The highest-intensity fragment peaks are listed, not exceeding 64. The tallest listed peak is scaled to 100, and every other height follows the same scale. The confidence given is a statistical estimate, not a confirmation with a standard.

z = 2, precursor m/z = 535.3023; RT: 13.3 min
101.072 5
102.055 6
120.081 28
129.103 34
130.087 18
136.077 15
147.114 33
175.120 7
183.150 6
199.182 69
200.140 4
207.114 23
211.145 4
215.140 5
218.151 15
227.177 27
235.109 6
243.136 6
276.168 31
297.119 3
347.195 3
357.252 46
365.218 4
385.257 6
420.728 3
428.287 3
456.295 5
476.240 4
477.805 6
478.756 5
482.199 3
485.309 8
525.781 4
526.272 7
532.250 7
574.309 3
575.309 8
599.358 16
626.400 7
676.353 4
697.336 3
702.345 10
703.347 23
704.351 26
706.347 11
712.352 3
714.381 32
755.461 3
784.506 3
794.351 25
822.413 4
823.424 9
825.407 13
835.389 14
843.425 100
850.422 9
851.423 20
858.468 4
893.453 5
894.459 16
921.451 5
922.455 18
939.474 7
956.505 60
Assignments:
  102.055 E immonium
  129.103 y1-H2O
  130.087 y1-NH3
  147.114 y1
  183.150 int PI-CO
  199.182 a2
  211.145 int PI
  215.140 int LE-CO
  227.177 b2
  243.136 int LE
  357.252 y3
  428.287 y4
  478.756 y9^2+
  485.309 y5
  599.358 y6
  714.381 y7
  825.407 y8-H2O
  843.425 y8
  939.474 y9-NH3
  956.505 y9
Assignment: ILEDNGAPIK, confident
Mods: none; Protein's organism: Acididesulfobacillus acetoxydans; Neutral mass: 1068.590 Da; Order taken from the database: P8-I9
Apparently also in the isolation window: AYEMVEEAK (2+, m/z 535.25): y2 218.151, b2 235.109, y3 347.195, y4 476.240, y5 575.309, y6 706.347, y7 835.389

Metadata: Sample origin: Acididesulfobacillus acetoxydans. Sample conditions: strain: DSM 29876; material: cells; medium: anoxic basal medium with glycerol and yeast extract; time: mid-exponential phase; treatment: nitrate as electron acceptor (20 mM nitrate). Cleaved with trypsin. Acquisition: HCD on Orbitrap Exploris 480.